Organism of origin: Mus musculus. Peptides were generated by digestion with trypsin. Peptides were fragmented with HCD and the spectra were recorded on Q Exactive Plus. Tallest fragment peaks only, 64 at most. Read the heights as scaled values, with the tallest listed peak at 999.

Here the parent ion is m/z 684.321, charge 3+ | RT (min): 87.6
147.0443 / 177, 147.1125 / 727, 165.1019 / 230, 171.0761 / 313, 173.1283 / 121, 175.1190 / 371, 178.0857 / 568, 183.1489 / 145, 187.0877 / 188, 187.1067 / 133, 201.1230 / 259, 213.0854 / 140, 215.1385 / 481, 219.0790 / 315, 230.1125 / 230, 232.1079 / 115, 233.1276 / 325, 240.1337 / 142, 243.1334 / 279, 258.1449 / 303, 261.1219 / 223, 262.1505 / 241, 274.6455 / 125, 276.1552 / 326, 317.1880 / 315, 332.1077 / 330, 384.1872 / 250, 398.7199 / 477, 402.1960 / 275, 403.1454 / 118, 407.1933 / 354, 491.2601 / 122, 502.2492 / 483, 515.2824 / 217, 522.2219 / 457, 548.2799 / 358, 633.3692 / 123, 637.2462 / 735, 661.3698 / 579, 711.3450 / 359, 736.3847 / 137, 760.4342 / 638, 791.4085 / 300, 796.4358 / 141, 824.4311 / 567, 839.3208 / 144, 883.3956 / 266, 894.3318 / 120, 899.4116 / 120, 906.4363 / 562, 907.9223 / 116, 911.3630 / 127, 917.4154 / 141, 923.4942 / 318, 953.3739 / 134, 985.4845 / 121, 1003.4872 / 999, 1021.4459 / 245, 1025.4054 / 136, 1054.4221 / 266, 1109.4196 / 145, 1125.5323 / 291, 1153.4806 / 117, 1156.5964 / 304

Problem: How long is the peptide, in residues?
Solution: Residue count: 19.

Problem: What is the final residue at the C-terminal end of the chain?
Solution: K, that is, lysine.

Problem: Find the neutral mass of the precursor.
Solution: A neutral mass of 2049.941 Da follows from (m/z − 1.00728) × 3.

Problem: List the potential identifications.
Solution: {"TQTAIASEDMPN(deam)TLTEAEK": "confident, 98%"}

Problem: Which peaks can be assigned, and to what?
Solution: 147.1125 = y1, 213.0854 = b2-NH3, 230.1125 = b2, 258.1449 = y2-H2O, 276.1552 = y2, 332.1077 = int(SED), 384.1872 = b4-H2O, 402.1960 = b4, 403.1454 = int(ASED), 502.2492 = y9 2+, 515.2824 = b5, 791.4085 = y7, 899.4116 = b9-H2O, 906.4363 = y8, 917.4154 = b9, 985.4845 = y9-H2O, 1003.4872 = y9

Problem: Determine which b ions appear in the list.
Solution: b2, b4, b5 and b9.